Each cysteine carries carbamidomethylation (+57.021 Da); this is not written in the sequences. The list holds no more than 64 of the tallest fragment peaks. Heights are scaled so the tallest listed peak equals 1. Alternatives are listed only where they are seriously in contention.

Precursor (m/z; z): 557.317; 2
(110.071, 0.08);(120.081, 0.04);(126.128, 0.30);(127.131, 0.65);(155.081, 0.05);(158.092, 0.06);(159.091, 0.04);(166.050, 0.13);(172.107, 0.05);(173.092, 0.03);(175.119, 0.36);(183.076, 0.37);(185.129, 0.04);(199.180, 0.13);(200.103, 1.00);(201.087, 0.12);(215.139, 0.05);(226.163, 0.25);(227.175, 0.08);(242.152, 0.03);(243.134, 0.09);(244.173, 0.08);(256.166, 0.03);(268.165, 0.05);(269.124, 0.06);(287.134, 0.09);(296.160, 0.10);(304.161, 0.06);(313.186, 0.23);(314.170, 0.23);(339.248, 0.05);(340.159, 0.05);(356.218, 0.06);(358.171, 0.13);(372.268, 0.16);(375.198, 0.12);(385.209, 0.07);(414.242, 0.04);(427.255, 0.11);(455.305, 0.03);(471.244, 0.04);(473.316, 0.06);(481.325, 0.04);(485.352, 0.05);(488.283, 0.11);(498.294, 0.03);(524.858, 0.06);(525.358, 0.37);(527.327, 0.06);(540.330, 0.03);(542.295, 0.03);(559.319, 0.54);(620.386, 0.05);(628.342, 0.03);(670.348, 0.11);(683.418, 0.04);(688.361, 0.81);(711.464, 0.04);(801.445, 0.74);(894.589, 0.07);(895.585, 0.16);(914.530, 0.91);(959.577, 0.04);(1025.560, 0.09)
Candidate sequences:
* AQLIEALAER (99%)
Chemical formula: C48H84N14O16; Theoretical neutral mass: 1112.6190 Da; Explained intensity: 69%; Organism: Actinosynnema pretiosum; Order taken from the database: A1-Q2
Ion assignments:
(110.071, 0.08) ?;(120.081, 0.04) ?;(126.128, 0.30) ?;(127.131, 0.65) ?;(155.081, 0.05) ?;(158.092, 0.06) y_1-NH3;(159.091, 0.04) ?;(166.050, 0.13) ?;(172.107, 0.05) a_2;(173.092, 0.03) internal EA-CO;(175.119, 0.36) y_1;(183.076, 0.37) b_2-NH3;(185.129, 0.04) internal AL;(199.180, 0.13) internal LI-CO;(200.103, 1.00) b_2;(201.087, 0.12) internal EA;(215.139, 0.05) internal IE-CO;(226.163, 0.25) ?;(227.175, 0.08) internal LI;(242.152, 0.03) internal QL;(243.134, 0.09) internal IE;(244.173, 0.08) ?;(256.166, 0.03) internal ALA;(268.165, 0.05) ?;(269.124, 0.06) ?;(287.134, 0.09) y_2-NH3;(296.160, 0.10) b_3-NH3;(304.161, 0.06) y_2;(313.186, 0.23) b_3;(314.170, 0.23) internal IEA;(339.248, 0.05) ?;(340.159, 0.05) ?;(356.218, 0.06) internal LIE;(358.171, 0.13) y_3-NH3;(372.268, 0.16) ?;(375.198, 0.12) y_3;(385.209, 0.07) internal EALA;(414.242, 0.04) ?;(427.255, 0.11) internal LIEA;(455.305, 0.03) ?;(471.244, 0.04) ?;(473.316, 0.06) ?;(481.325, 0.04) ?;(485.352, 0.05) ?;(488.283, 0.11) y_4;(498.294, 0.03) ?;(524.858, 0.06) ?;(525.358, 0.37) ?;(527.327, 0.06) ?;(540.330, 0.03) ?;(542.295, 0.03) y_5-NH3;(559.319, 0.54) y_5;(620.386, 0.05) ?;(628.342, 0.03) ?;(670.348, 0.11) y_6-H2O;(683.418, 0.04) ?;(688.361, 0.81) y_6;(711.464, 0.04) ?;(801.445, 0.74) y_7;(894.589, 0.07) ?;(895.585, 0.16) ?;(914.530, 0.91) y_8;(959.577, 0.04) ?;(1025.560, 0.09) y_9-NH3

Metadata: The sample under study is from Actinosynnema pretiosum. Conditions of this sample: strain: ATCC 31280; material: mycelium cell lysate; genotype: wild type; extract: photoaffinity probe pull-down, streptavidin enrichment; tmt mix: dead-YNE control probe (126) and QG-YNE AP-3 probe (127). Enzyme: trypsin. Instrument: Orbitrap Fusion Lumos; fragmentation: HCD.